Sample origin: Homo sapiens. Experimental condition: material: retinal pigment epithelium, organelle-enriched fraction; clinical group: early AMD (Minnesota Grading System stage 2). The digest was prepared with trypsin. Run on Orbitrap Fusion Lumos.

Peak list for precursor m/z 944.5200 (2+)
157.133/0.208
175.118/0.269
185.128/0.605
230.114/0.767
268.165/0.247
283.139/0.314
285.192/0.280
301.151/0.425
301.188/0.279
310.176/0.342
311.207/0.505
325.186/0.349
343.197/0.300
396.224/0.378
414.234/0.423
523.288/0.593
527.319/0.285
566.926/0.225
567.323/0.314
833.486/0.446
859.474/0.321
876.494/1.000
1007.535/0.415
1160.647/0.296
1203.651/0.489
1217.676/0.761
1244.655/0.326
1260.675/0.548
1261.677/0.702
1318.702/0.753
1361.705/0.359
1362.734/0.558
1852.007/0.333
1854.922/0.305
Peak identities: 310.176 -> y2 +YK, 523.288 -> y4 +NV, 876.494 -> y7 +PVR(+0.98), 1007.535 -> y8 +M, 1203.651 -> y10 +PV, 1260.675 -> y11 +G, 1361.705 -> y12 +T, 185.128 -> b2 +LA, 414.234 -> b4 +TQ, 527.319 -> b5 +L, 859.474 -> y7-17, 268.165 -> b3-18, 396.224 -> b4-18, 157.133 -> a2, 230.114 -> int. TQ, 283.139 -> int. ATQ-18, 301.151 -> int. ATQ, 325.186 -> int. TQL-18, 343.197 -> int. TQL, 567.323 -> int. PVR(+0.98)NV, 1261.677 -> y11 isotope
Peptide call: LATQLTGPVMPVR(+0.98)NVYK - 85%
Modified residues: citrullination on R13
Mass error: -1.8 ppm
Bonds covered: 9 of 16
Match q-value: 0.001
Source protein: Large ribosomal subunit protein eL13 (RPL13, P26373)
Position in protein: 146-162
Order not shown by the fragments: L1-A2, T3-Q4, P8-V9, P11-R13, N14-V15, Y16-K17